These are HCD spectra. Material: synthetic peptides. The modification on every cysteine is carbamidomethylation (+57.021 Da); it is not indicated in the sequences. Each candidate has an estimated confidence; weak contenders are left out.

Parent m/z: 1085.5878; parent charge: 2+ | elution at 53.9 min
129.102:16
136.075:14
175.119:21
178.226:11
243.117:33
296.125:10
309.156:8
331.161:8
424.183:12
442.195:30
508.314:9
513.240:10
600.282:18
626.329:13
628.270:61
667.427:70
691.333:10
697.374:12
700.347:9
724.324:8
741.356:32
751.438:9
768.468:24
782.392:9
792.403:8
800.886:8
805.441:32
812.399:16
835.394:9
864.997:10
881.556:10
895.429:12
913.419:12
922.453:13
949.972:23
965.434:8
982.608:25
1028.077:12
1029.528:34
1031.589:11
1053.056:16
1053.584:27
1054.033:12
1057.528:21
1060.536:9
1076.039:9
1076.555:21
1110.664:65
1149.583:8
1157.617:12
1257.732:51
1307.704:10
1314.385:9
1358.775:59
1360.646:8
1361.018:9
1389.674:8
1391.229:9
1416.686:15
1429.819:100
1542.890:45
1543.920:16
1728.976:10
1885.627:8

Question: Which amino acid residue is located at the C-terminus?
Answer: Arginine, i.e. R.

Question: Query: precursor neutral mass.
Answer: 2169.161 Da [(m/z − 1.00728) × 2].

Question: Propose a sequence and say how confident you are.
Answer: DPTQWIATFGATITPPAVKR
ID confidence: 99%

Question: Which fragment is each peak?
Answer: 175.119 (y1) | 296.125 (b3-H2O) | 424.183 (b4-H2O) | 442.195 (b4) | 600.282 (a5) | 626.329 (int. PTQWI) | 628.270 (b5) | 667.427 (y6) | 724.324 (b6-NH3) | 741.356 (b6) | 751.438 (y7-NH3) | 768.468 (y7) | 812.399 (b7) | 864.997 (y16++) | 881.556 (y8) | 895.429 (b8-H2O) | 982.608 (y9) | 1028.077 (y19++) | 1110.664 (y11) | 1257.732 (y12) | 1358.775 (y13) | 1429.819 (y14) | 1542.890 (y15) | 1728.976 (y16)

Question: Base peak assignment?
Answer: m/z: 1429.819 | Ion: y14 | Description: the last 14 residues (ATFGATITPPAVKR), charge 1+

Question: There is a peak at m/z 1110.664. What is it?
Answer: m/z 1110.664 represents y11, namely the last 11 residues (GATITPPAVKR), charge 1+.